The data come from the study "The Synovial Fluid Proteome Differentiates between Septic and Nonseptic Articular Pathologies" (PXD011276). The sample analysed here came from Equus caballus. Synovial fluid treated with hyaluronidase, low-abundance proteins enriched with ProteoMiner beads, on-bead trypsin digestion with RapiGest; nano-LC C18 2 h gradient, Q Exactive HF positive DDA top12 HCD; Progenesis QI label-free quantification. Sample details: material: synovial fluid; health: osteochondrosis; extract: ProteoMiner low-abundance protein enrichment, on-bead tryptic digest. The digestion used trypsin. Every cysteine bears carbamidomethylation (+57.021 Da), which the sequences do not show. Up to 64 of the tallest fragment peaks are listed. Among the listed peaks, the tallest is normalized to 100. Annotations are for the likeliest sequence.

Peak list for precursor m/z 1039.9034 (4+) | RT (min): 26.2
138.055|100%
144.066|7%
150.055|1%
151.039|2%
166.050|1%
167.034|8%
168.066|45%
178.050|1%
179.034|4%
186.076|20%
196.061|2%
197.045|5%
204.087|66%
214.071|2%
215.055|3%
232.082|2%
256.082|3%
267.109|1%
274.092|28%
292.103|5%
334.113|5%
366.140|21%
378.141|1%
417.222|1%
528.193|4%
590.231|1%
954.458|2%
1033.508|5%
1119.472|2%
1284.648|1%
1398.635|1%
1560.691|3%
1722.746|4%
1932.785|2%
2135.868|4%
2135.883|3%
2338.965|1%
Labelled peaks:
* 417.222 = y4
* 267.109 = b2 +HE
* 590.231 = b5 +EGH
* 378.141 = b3-18
* 138.055 = ox HexNAc fragment
* 144.066 = ox HexNAc fragment
* 168.066 = ox HexNAc-2H2O
* 186.076 = ox HexNAc-H2O
* 204.087 = ox HexNAc
* 366.140 = ox HexHexNAc
* 528.193 = ox Hex2HexNAc
* 1932.785 = Y0
* 2135.868 = Y1
* 2338.965 = Y2
Proposed peptides:
1) HEEGHMLNCTCFGQGR carrying about 2223 Da of N-glycan of unsettled composition, taking the precursor as the M+1 isotope peak (90%)
Neutral mass: 4155.584 Da